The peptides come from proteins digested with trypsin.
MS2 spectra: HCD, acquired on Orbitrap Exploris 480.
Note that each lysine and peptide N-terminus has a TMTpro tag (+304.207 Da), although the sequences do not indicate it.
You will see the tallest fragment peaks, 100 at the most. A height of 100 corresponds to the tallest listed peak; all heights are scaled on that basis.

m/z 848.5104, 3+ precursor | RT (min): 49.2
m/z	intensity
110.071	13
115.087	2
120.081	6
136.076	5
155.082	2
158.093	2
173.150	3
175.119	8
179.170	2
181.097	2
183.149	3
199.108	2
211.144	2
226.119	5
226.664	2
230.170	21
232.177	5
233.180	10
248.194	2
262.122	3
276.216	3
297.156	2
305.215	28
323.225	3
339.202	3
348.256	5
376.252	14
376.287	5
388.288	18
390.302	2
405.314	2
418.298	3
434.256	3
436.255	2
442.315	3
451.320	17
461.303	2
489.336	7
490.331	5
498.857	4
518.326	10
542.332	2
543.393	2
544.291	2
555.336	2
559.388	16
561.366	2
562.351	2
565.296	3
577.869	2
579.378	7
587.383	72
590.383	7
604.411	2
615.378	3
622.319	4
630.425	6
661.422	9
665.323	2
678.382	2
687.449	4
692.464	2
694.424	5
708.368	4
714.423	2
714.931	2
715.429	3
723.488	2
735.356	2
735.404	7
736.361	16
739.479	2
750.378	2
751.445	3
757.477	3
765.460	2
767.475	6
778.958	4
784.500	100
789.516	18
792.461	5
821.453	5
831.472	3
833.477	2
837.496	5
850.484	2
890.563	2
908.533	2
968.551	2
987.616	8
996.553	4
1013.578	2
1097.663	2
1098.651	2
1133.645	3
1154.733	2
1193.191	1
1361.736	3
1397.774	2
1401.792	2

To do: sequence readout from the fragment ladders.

The precursor m/z of 848.5104 at charge 3+ translates to a neutral mass of 2542.509 Da.

Here is the y series, read from the C-terminus and starting from water plus a proton (19.018):
y1 451.320: +432.302 = K(+304.21)
y2 579.378: +128.058 = Q
y3 692.464: +113.086 = L/I
y4 789.516: +97.052 = P
y5 890.563: +101.047 = T
y6 987.616: +97.053 = P
From the last y ion to the whole peptide (MH+): 1555.90 = an open gap

The b-ion series, read from the N-terminus, with a start of 1.007 (one proton):
b1 376.252: +375.245 = A with the terminal +304.21
b2 489.336: +113.084 = L/I
b3 590.383: +101.047 = T
b4 661.422: +71.039 = A
b5 792.461: +131.039 = M
b7 996.553: +204.092 = a mass that would fit F + G

From b 996.553, y 987.616 and the neutral mass: 560.35 = a mass that would fit K(+304.21) + Q

What the steps support is ALTAM[204.092][560.35]PTPLQK; they leave the rest open. Any L could be I.

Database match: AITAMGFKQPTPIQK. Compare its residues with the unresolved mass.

Gap 204.092 -> GF (204.090)
Gap 560.35 -> K(tmtpro)Q (560.361)
Calculated mass 2542.513 Da; observed 2542.509 Da.

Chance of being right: 99%
Assignments:
y1 451.320
y2 579.378
y3 692.464
y4 789.516
y5 890.563
y6 987.616
b1 376.252
b2 489.336
b3 590.383
b4 661.422
b5 792.461
b7 996.553
b8(2+) 714.931
b9(2+) 778.958
y2-H2O 561.366
y2-NH3 562.351
y7-H2O 1097.663
y7-NH3 1098.651
b6-H2O 831.472
a1 348.256
a7 968.551
F immonium 120.081
whole tag 305.215